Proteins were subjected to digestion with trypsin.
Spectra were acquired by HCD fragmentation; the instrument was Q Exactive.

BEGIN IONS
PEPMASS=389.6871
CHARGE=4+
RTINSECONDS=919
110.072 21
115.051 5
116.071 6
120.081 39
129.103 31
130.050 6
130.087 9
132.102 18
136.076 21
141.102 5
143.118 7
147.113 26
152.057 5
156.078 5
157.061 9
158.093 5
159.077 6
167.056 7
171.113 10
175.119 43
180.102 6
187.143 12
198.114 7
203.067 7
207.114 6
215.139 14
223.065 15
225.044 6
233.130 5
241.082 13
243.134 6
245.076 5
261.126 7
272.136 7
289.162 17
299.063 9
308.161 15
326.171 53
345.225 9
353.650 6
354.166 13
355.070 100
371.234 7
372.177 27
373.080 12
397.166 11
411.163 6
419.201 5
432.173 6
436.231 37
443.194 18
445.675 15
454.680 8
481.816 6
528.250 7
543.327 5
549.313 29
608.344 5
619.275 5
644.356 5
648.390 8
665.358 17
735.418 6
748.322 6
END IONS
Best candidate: SDETHNHSVLFNR (prob. 0.99)
Modified residues: none | Elemental formula: C65H98N22O23 | Error: +1.1 ppm | Explained intensity: 29% | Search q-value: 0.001 | Observed mass: 1554.719 Da
What each peak is: H immonium (110.072), F immonium (120.081), y1-NH3 (158.093), y1 (175.119), b2 (203.067), y2-NH3 (272.136), y2 (289.162), b7++ (411.163), y3-NH3 (419.201), y3 (436.231), b8-H2O++ (445.675), b8++ (454.680), y4 (549.313), y5 (648.390), y6 (735.418)